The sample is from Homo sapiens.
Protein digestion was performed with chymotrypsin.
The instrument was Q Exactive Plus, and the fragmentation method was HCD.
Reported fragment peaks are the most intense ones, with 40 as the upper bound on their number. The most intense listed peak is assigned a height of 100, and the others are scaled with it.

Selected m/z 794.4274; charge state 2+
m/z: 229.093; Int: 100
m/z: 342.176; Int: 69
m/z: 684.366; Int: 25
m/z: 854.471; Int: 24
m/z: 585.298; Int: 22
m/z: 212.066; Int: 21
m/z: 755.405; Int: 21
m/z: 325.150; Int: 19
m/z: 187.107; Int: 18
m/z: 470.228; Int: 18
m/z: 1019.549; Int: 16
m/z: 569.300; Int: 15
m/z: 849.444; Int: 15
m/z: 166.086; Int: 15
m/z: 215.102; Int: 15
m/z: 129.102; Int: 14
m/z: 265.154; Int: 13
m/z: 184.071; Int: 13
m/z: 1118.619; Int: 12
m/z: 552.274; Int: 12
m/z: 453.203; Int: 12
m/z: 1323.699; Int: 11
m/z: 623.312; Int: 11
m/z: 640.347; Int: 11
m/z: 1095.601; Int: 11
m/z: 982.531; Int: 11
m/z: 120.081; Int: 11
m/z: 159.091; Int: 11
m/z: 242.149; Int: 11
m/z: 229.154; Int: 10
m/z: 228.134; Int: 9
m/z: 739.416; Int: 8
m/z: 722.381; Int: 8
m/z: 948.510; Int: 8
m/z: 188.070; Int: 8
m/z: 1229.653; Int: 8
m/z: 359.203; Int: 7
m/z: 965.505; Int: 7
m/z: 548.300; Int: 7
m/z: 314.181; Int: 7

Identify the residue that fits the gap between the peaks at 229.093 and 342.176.
A gap of 113.083 fits leucine or isoleucine (L/I), residue mass 113.084.

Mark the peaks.
166.086 [y1] | 265.154 [y2] | 849.444 [y7] | 948.510 [y8] | 1019.549 [y9] | 1118.619 [y10] | 229.093 [b2] | 342.176 [b3] | 569.300 [b5] | 739.416 [b7] | 548.300 [b10 2+] | 1323.699 [b12] | 1229.653 [y11-NH3] | 212.066 [b2-NH3] | 325.150 [b3-NH3] | 453.203 [b4-NH3] | 552.274 [b5-NH3] | 623.312 [b6-NH3] | 722.381 [b7-NH3] | 314.181 [a3] | 187.107 [internal-DV-CO] | 215.102 [internal-DV] | 228.134 [internal-NL] | 242.149 [internal-LQ] | 120.081 [imm F]

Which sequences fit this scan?
NNLQVAVKNNIDVF
Probability correct: 0.99